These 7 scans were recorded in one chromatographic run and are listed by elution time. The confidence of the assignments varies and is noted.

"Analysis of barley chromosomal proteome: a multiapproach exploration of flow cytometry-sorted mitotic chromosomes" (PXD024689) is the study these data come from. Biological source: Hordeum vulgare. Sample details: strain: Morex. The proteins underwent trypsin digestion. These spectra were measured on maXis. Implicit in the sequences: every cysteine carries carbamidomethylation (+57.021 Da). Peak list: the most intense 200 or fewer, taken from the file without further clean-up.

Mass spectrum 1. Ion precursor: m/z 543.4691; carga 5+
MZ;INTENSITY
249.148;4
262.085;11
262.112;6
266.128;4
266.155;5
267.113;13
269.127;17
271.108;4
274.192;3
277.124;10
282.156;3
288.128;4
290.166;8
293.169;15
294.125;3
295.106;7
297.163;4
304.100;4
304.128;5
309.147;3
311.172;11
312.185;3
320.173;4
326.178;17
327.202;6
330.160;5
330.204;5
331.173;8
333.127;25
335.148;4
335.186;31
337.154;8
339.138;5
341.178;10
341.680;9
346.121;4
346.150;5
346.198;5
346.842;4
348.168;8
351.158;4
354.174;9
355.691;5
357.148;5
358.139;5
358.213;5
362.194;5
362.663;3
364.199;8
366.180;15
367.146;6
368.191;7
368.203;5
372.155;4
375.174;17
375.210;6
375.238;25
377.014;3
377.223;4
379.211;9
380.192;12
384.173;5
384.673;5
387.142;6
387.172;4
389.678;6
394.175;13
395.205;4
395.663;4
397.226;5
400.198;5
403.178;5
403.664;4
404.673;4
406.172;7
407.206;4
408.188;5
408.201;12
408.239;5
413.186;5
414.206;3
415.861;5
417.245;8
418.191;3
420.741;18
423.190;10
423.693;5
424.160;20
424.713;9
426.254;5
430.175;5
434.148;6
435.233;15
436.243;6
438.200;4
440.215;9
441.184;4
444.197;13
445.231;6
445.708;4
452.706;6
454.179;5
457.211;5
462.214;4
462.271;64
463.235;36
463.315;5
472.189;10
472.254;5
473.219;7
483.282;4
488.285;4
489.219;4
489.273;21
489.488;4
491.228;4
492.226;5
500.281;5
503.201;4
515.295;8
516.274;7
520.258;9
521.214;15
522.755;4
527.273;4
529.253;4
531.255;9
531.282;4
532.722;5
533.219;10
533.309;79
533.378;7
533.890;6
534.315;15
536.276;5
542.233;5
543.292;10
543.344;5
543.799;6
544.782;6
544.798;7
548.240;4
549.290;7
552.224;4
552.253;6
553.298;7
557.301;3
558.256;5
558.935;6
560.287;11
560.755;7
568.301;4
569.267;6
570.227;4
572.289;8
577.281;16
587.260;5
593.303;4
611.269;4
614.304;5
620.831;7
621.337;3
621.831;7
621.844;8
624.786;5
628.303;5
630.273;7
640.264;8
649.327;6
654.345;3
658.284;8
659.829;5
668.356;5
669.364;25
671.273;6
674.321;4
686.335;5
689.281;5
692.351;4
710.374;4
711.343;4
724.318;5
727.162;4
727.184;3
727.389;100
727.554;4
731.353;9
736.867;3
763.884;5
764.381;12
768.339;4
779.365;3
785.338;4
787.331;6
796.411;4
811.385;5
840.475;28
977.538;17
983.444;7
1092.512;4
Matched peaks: none made
Match: unknown

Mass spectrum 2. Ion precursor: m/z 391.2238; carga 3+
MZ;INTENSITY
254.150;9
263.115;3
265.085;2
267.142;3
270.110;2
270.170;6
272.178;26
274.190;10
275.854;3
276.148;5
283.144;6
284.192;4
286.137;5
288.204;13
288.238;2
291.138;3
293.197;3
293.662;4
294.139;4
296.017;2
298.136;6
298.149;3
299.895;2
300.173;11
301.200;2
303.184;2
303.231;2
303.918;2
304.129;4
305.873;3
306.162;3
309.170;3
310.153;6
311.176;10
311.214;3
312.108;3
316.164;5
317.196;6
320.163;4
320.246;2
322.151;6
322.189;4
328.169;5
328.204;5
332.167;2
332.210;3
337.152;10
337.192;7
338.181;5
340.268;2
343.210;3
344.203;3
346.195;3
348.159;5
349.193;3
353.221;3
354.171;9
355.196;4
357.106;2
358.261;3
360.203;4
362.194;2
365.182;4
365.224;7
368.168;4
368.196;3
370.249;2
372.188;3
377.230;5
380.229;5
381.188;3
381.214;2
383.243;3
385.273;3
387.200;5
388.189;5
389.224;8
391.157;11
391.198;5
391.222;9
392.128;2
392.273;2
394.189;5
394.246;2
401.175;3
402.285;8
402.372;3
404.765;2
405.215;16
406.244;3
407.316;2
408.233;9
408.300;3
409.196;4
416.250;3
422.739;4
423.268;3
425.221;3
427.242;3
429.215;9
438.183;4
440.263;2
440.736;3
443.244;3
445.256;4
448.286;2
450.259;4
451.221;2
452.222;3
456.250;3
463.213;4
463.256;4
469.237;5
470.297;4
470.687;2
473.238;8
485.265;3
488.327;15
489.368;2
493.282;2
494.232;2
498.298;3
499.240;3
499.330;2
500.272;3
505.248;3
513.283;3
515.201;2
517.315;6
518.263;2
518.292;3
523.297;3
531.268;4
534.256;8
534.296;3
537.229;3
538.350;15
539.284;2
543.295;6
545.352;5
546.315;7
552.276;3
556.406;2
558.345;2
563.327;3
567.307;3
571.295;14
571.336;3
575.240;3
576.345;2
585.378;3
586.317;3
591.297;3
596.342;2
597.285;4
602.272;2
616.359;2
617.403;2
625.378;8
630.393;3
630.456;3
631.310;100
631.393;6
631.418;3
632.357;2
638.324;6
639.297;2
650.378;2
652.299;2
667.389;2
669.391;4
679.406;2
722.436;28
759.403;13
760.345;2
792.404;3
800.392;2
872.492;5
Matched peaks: y3 405.215, y4 534.256, y5 631.310, y6 759.403, y7 872.492, b2 300.173, y3-H2O 387.200, y3-NH3 388.189, a2 272.178, prec³⁺ 391.222, KPET internal 456.250
Match: IWLKPETER (85%)
Bonds covered: 5 of 8

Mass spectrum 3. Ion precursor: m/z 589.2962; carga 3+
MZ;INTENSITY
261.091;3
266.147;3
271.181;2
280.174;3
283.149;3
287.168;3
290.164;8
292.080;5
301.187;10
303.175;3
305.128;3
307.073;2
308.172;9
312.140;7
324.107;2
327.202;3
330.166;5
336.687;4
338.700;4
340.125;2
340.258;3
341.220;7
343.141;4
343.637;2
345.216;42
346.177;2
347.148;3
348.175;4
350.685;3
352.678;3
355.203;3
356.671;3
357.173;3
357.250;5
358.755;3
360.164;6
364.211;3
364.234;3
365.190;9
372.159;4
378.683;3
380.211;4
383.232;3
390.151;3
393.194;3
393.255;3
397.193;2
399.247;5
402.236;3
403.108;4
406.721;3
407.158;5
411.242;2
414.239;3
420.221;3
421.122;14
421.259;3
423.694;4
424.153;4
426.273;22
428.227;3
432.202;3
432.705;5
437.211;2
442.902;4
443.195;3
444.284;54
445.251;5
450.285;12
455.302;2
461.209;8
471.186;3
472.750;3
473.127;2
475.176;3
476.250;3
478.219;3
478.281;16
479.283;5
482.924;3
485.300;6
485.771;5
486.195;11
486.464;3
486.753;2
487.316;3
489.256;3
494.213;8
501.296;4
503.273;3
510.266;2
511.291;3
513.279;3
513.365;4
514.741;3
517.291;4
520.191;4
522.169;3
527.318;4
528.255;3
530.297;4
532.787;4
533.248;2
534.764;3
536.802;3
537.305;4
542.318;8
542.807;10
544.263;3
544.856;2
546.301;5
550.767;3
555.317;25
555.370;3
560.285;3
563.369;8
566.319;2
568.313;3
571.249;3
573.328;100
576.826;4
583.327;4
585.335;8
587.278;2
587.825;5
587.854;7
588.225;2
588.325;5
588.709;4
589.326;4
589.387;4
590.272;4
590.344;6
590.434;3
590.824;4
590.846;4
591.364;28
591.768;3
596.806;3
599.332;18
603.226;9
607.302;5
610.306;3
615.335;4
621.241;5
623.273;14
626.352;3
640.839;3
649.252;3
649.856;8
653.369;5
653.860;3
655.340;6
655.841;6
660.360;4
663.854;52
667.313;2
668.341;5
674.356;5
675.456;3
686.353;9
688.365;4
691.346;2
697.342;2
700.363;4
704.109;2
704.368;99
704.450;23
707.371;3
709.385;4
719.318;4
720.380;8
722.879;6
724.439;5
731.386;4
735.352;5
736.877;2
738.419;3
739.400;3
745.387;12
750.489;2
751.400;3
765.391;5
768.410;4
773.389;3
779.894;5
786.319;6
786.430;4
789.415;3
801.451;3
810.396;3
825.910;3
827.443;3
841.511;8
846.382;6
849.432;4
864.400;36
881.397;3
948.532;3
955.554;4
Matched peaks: none made
Match: no reliable match

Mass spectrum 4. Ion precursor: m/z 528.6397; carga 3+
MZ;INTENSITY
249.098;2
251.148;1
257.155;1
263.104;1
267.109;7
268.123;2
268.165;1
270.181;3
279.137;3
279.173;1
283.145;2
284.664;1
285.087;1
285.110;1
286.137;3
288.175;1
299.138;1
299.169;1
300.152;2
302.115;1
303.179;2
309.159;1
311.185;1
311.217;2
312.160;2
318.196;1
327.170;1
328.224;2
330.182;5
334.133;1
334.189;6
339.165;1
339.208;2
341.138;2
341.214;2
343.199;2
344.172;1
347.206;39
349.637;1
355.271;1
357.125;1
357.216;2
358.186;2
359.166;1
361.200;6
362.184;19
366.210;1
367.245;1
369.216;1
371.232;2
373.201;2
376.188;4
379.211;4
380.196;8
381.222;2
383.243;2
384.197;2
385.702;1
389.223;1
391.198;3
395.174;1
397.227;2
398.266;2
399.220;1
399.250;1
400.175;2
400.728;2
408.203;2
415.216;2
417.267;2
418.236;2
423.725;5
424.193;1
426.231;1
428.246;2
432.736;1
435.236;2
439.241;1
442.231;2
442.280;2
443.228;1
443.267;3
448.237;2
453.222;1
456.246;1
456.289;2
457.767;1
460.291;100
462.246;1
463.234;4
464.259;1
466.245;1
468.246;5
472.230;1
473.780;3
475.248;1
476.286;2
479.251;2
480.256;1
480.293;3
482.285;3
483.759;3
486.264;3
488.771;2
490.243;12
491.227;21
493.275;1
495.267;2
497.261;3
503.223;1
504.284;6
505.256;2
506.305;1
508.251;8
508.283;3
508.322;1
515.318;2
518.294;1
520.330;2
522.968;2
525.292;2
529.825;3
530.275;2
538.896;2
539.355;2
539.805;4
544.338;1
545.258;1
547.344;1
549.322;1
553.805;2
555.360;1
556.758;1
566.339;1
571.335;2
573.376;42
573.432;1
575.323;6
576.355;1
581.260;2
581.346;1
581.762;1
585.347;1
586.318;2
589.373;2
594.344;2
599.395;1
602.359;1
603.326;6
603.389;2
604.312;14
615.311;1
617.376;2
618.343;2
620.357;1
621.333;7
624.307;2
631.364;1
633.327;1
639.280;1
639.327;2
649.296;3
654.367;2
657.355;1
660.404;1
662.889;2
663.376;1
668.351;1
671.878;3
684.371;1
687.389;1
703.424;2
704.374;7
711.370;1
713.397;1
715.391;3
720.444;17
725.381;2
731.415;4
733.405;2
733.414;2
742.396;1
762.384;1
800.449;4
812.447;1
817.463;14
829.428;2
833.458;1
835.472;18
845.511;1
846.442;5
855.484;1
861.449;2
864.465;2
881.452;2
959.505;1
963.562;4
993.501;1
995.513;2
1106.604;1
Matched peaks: none made
Match: no confident match

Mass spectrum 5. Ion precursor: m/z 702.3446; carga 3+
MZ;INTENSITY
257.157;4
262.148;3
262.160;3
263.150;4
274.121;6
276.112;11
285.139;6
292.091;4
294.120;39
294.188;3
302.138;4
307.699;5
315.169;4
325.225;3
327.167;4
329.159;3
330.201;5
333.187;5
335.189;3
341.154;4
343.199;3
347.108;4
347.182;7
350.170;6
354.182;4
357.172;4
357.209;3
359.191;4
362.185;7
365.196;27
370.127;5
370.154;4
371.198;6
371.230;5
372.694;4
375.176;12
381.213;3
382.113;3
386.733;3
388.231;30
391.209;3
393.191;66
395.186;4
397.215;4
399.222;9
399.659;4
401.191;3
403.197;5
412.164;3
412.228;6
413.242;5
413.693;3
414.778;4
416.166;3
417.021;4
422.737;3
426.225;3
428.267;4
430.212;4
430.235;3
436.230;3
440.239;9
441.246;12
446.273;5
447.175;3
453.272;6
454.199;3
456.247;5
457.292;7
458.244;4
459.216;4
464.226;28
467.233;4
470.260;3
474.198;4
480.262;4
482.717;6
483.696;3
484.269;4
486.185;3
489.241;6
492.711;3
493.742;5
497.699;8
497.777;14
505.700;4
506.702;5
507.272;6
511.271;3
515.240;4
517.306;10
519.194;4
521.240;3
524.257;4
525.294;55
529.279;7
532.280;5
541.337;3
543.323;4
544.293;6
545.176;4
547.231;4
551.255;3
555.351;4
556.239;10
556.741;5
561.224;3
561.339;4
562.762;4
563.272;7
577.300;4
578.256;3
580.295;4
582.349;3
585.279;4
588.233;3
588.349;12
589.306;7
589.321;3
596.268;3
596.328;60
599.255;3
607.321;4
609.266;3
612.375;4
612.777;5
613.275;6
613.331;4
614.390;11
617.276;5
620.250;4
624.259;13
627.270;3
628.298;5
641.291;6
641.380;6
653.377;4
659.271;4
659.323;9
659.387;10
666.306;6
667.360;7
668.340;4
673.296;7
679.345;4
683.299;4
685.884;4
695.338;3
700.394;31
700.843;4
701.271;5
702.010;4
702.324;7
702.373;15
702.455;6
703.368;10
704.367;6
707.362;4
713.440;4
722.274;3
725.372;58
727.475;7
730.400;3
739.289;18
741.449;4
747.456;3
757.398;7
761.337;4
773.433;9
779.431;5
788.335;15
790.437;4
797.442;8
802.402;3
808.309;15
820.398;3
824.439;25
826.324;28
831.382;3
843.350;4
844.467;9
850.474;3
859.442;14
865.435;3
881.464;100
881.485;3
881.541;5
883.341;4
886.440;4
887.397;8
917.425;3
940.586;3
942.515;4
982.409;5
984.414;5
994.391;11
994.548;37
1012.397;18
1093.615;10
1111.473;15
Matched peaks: none made
Match: none found

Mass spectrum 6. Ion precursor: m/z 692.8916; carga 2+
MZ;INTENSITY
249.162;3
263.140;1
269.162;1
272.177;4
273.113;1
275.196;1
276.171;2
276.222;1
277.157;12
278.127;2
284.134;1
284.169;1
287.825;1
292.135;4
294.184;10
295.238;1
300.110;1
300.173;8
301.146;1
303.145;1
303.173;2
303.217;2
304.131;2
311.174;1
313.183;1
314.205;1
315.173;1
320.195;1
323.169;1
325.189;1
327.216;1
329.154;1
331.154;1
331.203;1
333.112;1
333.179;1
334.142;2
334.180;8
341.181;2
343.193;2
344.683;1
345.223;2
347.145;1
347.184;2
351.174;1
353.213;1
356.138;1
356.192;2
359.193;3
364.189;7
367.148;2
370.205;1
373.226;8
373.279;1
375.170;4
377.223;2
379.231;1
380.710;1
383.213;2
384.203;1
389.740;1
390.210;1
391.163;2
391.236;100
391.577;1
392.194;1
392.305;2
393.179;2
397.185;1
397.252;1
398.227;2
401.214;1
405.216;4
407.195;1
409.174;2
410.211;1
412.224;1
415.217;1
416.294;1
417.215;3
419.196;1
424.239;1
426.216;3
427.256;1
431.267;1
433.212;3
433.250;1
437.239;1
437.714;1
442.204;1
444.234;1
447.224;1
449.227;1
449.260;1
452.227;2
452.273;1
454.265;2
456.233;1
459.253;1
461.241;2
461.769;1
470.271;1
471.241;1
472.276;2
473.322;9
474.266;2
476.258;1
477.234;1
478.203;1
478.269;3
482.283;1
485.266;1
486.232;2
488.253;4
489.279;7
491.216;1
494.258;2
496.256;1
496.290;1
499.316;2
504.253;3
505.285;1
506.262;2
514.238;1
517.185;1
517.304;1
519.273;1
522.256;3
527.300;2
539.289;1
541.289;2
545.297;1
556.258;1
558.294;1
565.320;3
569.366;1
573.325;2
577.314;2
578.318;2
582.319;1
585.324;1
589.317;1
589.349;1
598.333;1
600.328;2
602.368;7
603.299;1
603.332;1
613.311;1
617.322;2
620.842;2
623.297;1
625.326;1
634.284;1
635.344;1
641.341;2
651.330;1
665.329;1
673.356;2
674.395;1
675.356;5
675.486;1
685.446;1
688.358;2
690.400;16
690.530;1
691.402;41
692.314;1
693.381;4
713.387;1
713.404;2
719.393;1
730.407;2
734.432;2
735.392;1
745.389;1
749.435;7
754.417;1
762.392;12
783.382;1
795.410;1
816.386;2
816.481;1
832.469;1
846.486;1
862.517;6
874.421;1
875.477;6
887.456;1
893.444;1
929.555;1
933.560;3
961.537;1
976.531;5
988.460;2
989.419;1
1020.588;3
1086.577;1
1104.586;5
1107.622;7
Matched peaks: none made
Match: no confident match

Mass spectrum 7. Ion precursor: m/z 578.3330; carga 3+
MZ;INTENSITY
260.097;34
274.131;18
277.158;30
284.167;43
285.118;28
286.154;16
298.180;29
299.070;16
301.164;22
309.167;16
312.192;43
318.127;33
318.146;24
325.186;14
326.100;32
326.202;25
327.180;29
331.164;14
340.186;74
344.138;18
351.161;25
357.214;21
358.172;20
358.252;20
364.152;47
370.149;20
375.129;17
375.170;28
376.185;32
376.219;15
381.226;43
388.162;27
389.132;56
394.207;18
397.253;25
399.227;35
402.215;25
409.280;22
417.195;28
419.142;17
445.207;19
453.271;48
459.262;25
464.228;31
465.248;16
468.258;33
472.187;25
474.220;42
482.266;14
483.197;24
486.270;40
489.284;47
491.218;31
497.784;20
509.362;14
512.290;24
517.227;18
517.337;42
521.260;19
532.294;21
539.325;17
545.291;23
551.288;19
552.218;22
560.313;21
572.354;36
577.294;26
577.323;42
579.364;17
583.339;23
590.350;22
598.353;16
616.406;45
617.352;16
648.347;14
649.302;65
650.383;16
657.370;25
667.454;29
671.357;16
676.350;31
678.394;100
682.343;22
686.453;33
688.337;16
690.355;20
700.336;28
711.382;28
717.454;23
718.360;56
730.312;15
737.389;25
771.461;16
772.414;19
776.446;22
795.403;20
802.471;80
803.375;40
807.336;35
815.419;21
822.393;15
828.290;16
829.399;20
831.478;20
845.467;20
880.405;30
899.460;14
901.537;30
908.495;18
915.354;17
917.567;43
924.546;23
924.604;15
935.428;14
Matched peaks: none made
Match: no confident match